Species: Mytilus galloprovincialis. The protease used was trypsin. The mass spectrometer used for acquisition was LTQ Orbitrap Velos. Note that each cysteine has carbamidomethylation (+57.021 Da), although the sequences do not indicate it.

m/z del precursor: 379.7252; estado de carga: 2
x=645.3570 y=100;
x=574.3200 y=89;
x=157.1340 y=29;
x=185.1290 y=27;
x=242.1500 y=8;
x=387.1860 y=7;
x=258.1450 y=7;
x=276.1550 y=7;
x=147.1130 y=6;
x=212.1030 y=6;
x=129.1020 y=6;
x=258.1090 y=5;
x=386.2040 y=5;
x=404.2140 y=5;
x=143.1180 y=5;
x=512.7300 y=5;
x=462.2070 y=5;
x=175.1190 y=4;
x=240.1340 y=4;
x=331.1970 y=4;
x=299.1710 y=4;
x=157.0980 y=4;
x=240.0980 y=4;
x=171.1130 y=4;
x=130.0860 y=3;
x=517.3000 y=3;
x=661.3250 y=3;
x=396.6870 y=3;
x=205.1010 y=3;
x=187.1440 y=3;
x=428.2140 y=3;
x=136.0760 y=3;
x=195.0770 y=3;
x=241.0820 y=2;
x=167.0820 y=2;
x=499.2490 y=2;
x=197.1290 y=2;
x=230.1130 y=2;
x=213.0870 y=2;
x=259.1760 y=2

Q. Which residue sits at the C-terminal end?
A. Lysine [K].

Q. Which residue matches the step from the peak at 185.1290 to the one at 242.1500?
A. The spacing comes out at 57.0210. That corresponds to glycine (G), residue mass 57.0215.

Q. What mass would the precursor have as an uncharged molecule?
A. Multiplying (m/z − 1.00728) by 2 gives a neutral mass of 757.436 Da.

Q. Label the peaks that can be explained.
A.
- y1 +K, 147.11
- y2 +E, 276.16
- y3 +Q, 404.21
- y4 +L, 517.30
- y5 +G, 574.32
- y6 +A, 645.36
- b2 +IA, 185.13
- b3 +G, 242.15
- y1-H2O, 129.10
- y1-NH3, 130.09
- y2-H2O, 258.15
- y3-H2O, 386.20
- y3-NH3, 387.19
- a2, 157.13
- int. GL-CO, 143.12
- int. GL, 171.11
- int. QE-CO, 230.11
- int. QE-H2O, 240.10
- int. QE, 258.11
- int. GLQ, 299.17
- int. GLQE, 428.21

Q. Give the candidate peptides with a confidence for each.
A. IAGLQEK, very strong

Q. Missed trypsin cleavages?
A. No missed cleavages.

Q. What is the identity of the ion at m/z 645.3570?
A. The annotation at m/z 645.3570 is y6, which stands for the last 6 residues (AGLQEK), charge 1+.

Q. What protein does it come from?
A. Spectrin alpha (MGAL_10B045158, A0A8B6D810), residues 1908 to 1914.